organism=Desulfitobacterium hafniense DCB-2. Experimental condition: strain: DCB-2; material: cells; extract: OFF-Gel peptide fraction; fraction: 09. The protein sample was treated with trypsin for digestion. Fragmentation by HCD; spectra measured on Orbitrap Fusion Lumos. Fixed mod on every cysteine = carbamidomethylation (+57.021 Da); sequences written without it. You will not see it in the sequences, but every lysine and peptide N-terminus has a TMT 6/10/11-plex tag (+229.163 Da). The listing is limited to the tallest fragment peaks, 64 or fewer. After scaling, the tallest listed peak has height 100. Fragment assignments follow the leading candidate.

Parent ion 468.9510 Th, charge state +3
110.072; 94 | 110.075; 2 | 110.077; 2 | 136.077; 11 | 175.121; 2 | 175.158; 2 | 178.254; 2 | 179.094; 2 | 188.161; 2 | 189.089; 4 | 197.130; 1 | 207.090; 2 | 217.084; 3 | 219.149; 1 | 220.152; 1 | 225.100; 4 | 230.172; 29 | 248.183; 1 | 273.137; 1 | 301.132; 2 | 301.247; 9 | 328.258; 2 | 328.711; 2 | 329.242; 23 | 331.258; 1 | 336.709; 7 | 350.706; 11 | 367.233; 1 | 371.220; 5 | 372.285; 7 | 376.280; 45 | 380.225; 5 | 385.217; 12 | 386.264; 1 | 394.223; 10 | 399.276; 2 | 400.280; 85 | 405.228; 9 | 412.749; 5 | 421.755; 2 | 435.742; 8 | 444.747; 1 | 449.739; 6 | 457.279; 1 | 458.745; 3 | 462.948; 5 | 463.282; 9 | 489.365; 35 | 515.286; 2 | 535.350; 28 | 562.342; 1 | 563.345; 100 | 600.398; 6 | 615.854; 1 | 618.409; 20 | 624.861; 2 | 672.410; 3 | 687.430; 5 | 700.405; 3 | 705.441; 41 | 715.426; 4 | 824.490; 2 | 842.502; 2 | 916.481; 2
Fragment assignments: imm. H at 110.07, imm. Y at 136.08, int(SE-CO) at 189.09, int(HS-H2O) at 207.09, int(SE) at 217.08, int(HS) at 225.10, intact tag at 230.17, int(YH-CO) at 273.14, int(YH) at 301.13, a(1)+ at 301.25, b(1)+ at 329.24, b(4)++ at 350.71, a(2)+ at 372.29, y(1)+ at 376.28, b(5)-H2O++ at 385.22, b(5)++ at 394.22, b(2)+ at 400.28, y(5)-H2O++ at 412.75, y(5)++ at 421.76, b(6)-H2O++ at 449.74, b(6)++ at 458.75, p-H2O+++ at 462.95, p-H2O+++ iso1 at 463.28, y(2)+ at 489.37, b(7)++ at 515.29, a(3)+ at 535.35, b(3)+ at 563.35, y(3)-H2O+ at 600.40, y(3)+ at 618.41, a(4)+ at 672.41, y(4)-H2O+ at 687.43, b(4)+ at 700.41, y(4)+ at 705.44, y(5)-H2O+ at 824.49, y(5)+ at 842.50, b(6)+ at 916.48
Possible sequences:
1. VAYHSEIK (prob. 0.99)
Calculated monoisotopic mass: 1403.8178 Da
Error: +9.5 ppm
Share of listed intensity explained: 90%
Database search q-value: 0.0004
From protein: Extracellular solute-binding protein family 5 (Dhaf_0337, B8G0Y5)
Organism: Desulfitobacterium hafniense
Residues whose order the peaks leave open: none